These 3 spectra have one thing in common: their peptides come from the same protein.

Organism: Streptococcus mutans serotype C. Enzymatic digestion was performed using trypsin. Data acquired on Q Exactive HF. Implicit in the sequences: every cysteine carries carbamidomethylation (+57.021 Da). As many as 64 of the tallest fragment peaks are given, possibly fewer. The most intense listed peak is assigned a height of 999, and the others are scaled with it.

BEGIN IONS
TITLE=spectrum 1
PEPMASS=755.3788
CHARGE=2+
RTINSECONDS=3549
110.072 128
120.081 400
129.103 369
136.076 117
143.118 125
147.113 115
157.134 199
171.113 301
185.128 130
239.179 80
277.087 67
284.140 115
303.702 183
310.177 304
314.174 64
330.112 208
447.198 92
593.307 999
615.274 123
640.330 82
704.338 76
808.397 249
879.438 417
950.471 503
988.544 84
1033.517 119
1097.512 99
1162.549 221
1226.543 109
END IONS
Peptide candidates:
- VAIEM[Oxidation]AASQPWYK (confidence 90%)
Labelled peaks:
y_1-18: 129.103
imm. Y: 136.076
a_2: 143.118
y_1: 147.113
AI-28 internal: 157.134
b_2: 171.113
AI internal: 185.128
EM[Oxidation] internal: 277.087
PW internal: 284.140
y_2: 310.177
AIE internal: 314.174
y_4: 593.307
y_5-17: 704.338
y_6: 808.397
y_7: 879.438
y_8: 950.471
y_9-64: 1033.517
y_9: 1097.512
y_10-64: 1162.549
y_10: 1226.543

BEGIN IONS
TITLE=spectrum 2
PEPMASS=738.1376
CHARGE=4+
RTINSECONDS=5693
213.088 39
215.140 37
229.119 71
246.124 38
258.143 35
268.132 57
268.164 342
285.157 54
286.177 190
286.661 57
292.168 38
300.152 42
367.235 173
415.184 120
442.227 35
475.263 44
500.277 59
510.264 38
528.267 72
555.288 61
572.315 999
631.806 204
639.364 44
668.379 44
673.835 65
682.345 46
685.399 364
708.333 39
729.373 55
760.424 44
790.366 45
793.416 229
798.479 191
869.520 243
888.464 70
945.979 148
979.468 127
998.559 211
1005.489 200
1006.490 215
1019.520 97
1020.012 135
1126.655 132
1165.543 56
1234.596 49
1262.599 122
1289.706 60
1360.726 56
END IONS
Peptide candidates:
- VVSVPSTELFDEQSAAYKEAILPNSVR (confidence 99%)
Labelled peaks:
KE internal: 258.143
b_3-18: 268.164
b_3: 286.177
y_5^2: 286.661
b_4-18: 367.235
PSTE internal: 415.184
y_4: 475.263
PSTEL internal: 528.267
y_5-17: 555.288
y_5: 572.315
y_6-17: 668.379
y_6: 685.399
y_7: 798.479
y_8: 869.520
y_16^2: 888.464
y_17^2: 945.979
y_9: 998.559
y_18^2: 1019.520
y_10: 1126.655
y_22^2: 1234.596
y_11: 1289.706

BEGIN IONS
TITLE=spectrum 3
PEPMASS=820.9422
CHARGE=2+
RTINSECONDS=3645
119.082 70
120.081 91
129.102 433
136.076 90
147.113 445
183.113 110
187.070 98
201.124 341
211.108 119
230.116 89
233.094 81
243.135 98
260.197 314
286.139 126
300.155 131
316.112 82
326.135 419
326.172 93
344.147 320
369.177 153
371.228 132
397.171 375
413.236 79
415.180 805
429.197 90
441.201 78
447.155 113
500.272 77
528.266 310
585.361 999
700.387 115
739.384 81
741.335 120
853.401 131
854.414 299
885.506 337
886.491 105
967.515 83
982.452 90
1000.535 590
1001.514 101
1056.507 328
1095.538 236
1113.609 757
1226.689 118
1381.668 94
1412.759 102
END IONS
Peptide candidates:
- EVDAIIDGKDPVEIK (confidence 99%)
Labelled peaks:
y_1-18: 129.102
y_1: 147.113
DA internal: 187.070
a_2: 201.124
b_2-18: 211.108
EI internal: 243.135
y_2: 260.197
VDA internal: 286.139
DAI internal: 300.155
b_3-18: 326.135
PVE internal: 326.172
b_3: 344.147
y_3-18: 371.228
b_4-18: 397.171
DAII internal: 413.236
b_4: 415.180
DPVE internal: 441.201
a_5: 500.272
b_5: 528.266
y_5: 585.361
y_6: 700.387
b_14-17^2: 739.384
y_8: 885.506
y_9: 1000.535
b_10: 1056.507
y_10: 1113.609
y_11: 1226.689
b_13: 1381.668
y_13: 1412.759

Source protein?
Transketolase (tkt, A0AAX1K0X2).

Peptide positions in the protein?
EVDAIIDGKDPVEIK (324-338), VVSVPSTELFDEQSAAYKEAILPNSVR (575-601), VAIEMAASQPWYK (604-616).

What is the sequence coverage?
55/657 residues (8%).